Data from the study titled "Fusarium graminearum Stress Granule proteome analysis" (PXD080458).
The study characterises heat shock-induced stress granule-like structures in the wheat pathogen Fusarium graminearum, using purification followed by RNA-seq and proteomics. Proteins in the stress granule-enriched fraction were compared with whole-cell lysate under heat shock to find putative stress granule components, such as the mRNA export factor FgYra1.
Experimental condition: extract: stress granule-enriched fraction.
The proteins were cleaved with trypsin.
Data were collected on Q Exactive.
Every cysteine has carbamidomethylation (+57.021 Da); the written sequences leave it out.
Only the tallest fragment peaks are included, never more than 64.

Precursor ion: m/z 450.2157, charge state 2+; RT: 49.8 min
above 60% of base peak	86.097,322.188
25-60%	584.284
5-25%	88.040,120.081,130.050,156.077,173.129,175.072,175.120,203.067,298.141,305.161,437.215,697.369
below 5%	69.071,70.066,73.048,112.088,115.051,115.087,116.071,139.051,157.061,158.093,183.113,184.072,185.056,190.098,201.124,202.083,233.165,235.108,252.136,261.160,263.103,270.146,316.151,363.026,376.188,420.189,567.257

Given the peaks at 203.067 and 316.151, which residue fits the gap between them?
Taking the difference yields 113.084, in agreement with leucine or isoleucine (L/I), residue mass 113.084.

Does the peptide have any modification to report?
Negative.

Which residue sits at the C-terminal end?
The residue is arginine (R).

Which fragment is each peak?
175.12 -> y1 | 322.19 -> y2 | 437.22 -> y3 | 584.28 -> y4 | 697.37 -> y5 | 203.07 -> b2 | 316.15 -> b3 | 158.09 -> y1-NH3 | 305.16 -> y2-NH3 | 420.19 -> y3-NH3 | 567.26 -> y4-NH3 | 185.06 -> b2-H2O | 298.14 -> b3-H2O | 88.04 -> a1 | 175.07 -> a2 | 173.13 -> internal-SI-CO | 183.11 -> internal-SI-H2O | 201.12 -> internal-SI | 233.17 -> internal-IF-CO | 235.11 -> internal-FD-CO | 261.16 -> internal-IF | 263.10 -> internal-FD | 376.19 -> internal-IFD | 86.10 -> imm(L/I) | 112.09 -> imm(R-NH3) | 120.08 -> imm(F)

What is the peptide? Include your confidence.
{"DSIFDFR": "very strong, 99%"}

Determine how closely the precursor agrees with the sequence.
The m/z calculates to 450.2165, so the error is -1.8 ppm.

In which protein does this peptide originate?
Methyltransferase (FUG_LOCUS202887, A0A4E9DI74, Gibberella zeae), residues 36 to 42 (shared; other genes: 1).